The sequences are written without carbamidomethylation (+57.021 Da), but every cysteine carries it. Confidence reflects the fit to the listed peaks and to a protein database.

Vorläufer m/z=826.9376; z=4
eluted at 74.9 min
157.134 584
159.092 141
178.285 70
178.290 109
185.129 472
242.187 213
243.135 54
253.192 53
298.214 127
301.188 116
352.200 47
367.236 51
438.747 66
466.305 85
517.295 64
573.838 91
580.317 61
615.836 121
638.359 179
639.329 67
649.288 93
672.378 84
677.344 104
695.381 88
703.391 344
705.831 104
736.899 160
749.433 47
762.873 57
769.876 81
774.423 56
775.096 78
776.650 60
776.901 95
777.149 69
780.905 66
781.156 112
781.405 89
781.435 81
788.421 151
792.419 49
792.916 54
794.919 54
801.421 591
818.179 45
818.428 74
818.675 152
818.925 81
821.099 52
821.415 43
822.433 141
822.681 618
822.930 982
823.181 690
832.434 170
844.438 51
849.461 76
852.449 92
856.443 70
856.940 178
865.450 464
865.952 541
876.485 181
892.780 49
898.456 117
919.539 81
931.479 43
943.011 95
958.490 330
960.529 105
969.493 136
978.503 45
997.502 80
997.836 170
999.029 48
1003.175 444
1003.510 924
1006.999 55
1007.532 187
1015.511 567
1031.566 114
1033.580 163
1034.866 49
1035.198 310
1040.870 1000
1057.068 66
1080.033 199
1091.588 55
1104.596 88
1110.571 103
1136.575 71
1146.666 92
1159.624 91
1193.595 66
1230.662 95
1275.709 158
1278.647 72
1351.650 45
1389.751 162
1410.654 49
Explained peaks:
y6	703.391
y6^2	352.200
y7	832.434
y8	960.529
y9	1031.566
y10	1159.624
y10^2	580.317
y11	1230.662
y11^2	615.836
y12^2	672.378
y13^2	736.899
y14^2	801.421
y15^2	865.450
y16^2	958.490
y16^3	639.329
y17^2	1015.511
y17^3	677.344
y18^2	1080.033
y19^2	1136.575
y20^2	1193.595
y22^2	1278.647
y23^3	898.456
y24^3	931.479
y25^3	969.493
y26^3	1003.175
y27^3	1040.870
y27^4	780.905
b2	185.129
b3	298.214
b7	749.433
b9	919.539
b10	1033.580
b10^2	517.295
b11	1146.666
b11^2	573.838
b12	1275.709
b12^2	638.359
b13	1389.751
b13^2	695.381
b14^2	788.421
b15^2	852.449
y14-18^2	792.419
y15-18^2	856.443
y15-17^2	856.940
y17-17^2	1006.999
a2	157.134
prec-18^4	822.433
prec-17^4	822.681
internal LE	243.135
imm. W	159.092
y27^4+i	781.156
y27^4+2i	781.405
y14-18^2+i	792.916
prec-17^4+i	822.930
prec-17^4+2i	823.181
y15^2+i	865.952
y26^3+i	1003.510
Possible peptides:
1. ALLTNVHGLNLENWQEELAQAKEPFNLGR (confidence 99%)
Molecular formula: C147H230N42O45; Calculated monoisotopic mass: 3303.7000 Da; Bond coverage: 21 of 28; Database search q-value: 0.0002; From protein: Bifunctional aspartokinase/homoserine dehydrogenase 1 (thrA, P00561); Protein positions: 508-536; Organism: Escherichia coli; Observed mass: 3303.721 Da; Residues whose order the peaks leave open: A1-L2, G8-L9, P24-R29

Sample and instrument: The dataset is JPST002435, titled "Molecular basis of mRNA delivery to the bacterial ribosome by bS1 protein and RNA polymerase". The sample analysed here came from Escherichia coli. Whole-cell cross-linking of E. coli, RpoB pull-down, digestion, peptide size-exclusion chromatography fractionation; LC-MS/MS on Orbitrap Fusion Lumos. Sample details: fraction: peptide SEC fraction 7. Protease used: trypsin. Spectra were recorded on Orbitrap Fusion Lumos using HCD fragmentation.